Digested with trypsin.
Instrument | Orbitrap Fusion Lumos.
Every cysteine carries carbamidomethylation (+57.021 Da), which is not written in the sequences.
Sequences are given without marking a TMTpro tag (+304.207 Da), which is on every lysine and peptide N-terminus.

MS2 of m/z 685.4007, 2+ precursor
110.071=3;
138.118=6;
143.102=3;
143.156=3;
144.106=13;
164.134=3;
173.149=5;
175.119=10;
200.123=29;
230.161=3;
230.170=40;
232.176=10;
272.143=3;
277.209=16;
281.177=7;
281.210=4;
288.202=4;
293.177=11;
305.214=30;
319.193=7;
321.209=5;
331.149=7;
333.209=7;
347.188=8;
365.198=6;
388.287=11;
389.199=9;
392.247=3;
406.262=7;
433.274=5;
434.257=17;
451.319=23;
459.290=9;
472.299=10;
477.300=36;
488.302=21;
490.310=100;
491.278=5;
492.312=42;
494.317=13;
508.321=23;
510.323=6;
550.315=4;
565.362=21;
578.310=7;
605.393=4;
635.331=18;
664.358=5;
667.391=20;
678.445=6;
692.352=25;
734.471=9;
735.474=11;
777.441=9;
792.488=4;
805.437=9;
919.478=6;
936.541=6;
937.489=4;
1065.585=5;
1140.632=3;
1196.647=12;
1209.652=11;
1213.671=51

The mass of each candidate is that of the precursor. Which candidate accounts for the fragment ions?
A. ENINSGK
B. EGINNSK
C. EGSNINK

It's C: EGSNINK. b and y ions with a match: 4 for A, 5 for B and 11 for C.

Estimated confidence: 99%
Identified fragments: [(305.214, "whole tag"), (692.352, "b4"), (451.319, "y1"), (565.362, "y2"), (434.257, "b1"), (777.441, "a5"), (805.437, "b5"), (578.310, "b3"), (406.262, "a1"), (936.541, "y6"), (919.478, "b6"), (678.445, "y3"), (491.278, "b2"), (664.358, "a4"), (550.315, "a3"), (792.488, "y4")]